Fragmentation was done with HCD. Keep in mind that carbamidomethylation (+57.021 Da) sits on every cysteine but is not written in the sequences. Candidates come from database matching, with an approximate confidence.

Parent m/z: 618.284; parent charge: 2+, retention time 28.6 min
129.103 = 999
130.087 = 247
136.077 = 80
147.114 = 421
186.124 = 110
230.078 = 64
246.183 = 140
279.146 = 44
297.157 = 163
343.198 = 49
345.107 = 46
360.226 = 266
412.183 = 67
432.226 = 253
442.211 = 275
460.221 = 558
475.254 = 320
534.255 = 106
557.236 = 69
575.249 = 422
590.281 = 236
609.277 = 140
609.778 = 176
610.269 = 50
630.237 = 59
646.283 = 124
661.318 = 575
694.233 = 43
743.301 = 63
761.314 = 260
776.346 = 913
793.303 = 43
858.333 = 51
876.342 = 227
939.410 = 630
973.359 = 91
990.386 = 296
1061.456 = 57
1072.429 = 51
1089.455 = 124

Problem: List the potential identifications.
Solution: (pyro)-QGKYDADDNVK 0.99

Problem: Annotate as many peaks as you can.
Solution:
  129.103 y1-H2O
  130.087 y1-NH3
  136.077 imm(Y)
  147.114 y1
  186.124 internal GK
  230.078 internal DN
  246.183 y2
  279.146 b3-H2O
  297.157 b3
  343.198 y3-NH3
  345.107 internal DDN
  360.226 y3
  432.226 a4
  442.211 b4-H2O
  460.221 b4
  475.254 y4
  534.255 y9^2
  557.236 b5-H2O
  575.249 b5
  590.281 y5
  609.277 prec-H2O^2
  609.778 prec-H2O^2 iso1
  646.283 b6
  661.318 y6
  743.301 b7-H2O
  761.314 b7
  776.346 y7
  858.333 b8-H2O
  876.342 b8
  939.410 y8
  973.359 b9-NH3
  990.386 b9
  1061.456 a10
  1072.429 b10-NH3
  1089.455 b10

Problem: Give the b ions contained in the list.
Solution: b3, b4, b5, b6, b7, b8, b9 and b10.